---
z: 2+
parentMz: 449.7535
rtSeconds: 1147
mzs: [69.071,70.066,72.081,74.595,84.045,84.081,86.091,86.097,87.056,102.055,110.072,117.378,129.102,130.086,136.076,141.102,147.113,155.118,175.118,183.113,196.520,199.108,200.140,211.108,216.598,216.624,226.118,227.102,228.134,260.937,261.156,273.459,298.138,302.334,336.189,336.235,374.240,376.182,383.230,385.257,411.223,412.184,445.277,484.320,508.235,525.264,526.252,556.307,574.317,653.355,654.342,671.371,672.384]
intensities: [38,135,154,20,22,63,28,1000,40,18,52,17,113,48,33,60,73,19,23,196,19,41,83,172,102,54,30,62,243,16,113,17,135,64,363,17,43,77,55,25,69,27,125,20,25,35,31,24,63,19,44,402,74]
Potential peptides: {"INPEALNK": 0.99}
PTMs: none
Precursor error: +0.5 ppm
Explained intensity: 74%
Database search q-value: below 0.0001
Order taken from the database: I1-N2
Peaks accounted for: 147.113 (y1), 261.156 (y2), 374.240 (y3), 445.277 (y4), 574.317 (y5), 671.371 (y6), 336.189 (y6++), 228.134 (b2), 525.264 (b5), 129.102 (y1-H2O), 130.086 (y1-NH3), 556.307 (y5-H2O), 653.355 (y6-H2O), 654.342 (y6-NH3), 211.108 (b2-NH3), 508.235 (b5-NH3), 200.140 (a2), 199.108 (int(PE-CO)), 227.102 (int(PE)), 298.138 (int(PEA)), 411.223 (int(PEAL)), 412.184 (int(NPEA)), 70.066 (immonium P), 84.045 (immonium E-H2O), 84.081 (immonium K-NH3), 86.097 (immonium L/I), 87.056 (immonium N), 102.055 (immonium E)

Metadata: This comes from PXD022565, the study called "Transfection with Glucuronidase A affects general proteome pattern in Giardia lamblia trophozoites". The sample was taken from Giardia duodenalis assemblage B. Experimental condition: strain: WBC6; material: trophozoites; genotype: wild type (untransfected); medium: modified TYI-S-33. Digestion of the proteins employed trypsin. Measured on Q Exactive HF (HCD).